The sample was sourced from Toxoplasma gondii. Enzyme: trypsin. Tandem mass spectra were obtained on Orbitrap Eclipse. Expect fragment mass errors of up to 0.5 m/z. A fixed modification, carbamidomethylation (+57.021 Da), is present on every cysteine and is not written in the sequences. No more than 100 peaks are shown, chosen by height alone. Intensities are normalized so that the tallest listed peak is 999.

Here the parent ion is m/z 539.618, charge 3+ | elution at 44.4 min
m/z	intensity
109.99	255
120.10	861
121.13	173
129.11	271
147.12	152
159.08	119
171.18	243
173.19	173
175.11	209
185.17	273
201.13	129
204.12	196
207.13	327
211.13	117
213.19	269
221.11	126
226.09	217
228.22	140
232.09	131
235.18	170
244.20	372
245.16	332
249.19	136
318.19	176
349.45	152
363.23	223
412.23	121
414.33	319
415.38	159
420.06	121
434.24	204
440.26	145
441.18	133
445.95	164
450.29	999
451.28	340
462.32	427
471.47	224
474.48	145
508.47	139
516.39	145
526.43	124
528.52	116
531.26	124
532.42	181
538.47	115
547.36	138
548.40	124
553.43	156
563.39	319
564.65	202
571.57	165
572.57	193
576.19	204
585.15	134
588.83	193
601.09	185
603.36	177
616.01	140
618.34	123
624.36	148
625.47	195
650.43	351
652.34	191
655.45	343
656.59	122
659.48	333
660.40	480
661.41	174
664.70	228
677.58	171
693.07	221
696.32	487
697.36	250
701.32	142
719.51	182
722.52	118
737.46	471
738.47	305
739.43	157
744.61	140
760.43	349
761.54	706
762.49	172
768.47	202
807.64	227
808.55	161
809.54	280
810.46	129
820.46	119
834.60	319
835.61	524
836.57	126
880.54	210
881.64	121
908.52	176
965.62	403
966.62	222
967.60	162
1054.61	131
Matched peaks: 175.11 y1, 363.23 y3, 450.29 y4, 563.39 y5, 650.43 y6, 737.46 y7, 235.18 b2, 696.32 b6, 809.54 b7, 880.54 b8, 1054.61 b10, 207.13 a2, 120.10 imm(F), 451.28 y4 13C, 697.36 b6 13C, 810.46 b7 13C, 881.64 b8 13C
ID: SFVHPQLASSLSTSR, probability 99%
Modifications: none
Theoretical neutral mass: 1615.8318 Da
Intensity explained: 26%
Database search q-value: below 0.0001
Protein: LETM1 family protein (TGME49_288400, S8EWP8)
Residues: 1042-1056
Protein's organism: Toxoplasma gondii